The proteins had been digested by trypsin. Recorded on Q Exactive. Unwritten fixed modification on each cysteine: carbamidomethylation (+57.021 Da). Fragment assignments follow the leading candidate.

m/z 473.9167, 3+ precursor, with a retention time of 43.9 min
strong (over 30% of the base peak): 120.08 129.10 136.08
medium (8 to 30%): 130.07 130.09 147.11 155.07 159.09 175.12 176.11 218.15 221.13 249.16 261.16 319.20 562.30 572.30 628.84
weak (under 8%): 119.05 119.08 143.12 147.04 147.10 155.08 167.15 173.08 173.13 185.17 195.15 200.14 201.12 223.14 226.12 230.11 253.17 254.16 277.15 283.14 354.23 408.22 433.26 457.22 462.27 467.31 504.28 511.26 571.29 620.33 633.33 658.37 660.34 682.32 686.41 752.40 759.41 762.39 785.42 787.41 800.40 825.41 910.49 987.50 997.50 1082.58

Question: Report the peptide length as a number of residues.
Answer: Length: 12 residues.

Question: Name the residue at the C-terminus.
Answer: Lysine (K)

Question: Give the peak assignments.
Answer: y1-H2O (129.10), y1-NH3 (130.09), immonium Y (136.08), y1 (147.11), immonium W (159.09), y2-H2O (200.14), y2-NH3 (201.12), y2 (218.15), PQ internal (226.12), a2 (249.16), RP internal (254.16), b2 (277.15), y3 (319.20), b3 (433.26), RPQE internal (511.26), y5 (562.30), y10++ (572.30), y11-NH3++ (620.33), y11++ (628.84), y6 (633.33), b5 (658.37), a6 (759.41), y7 (762.39), b6 (787.41), y9 (987.50)

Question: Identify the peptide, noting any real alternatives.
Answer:
  YLRPQEAGWTAK (0.99)

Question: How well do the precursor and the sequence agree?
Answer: That is an error of -1.7 ppm, since the calculated m/z is 473.9175.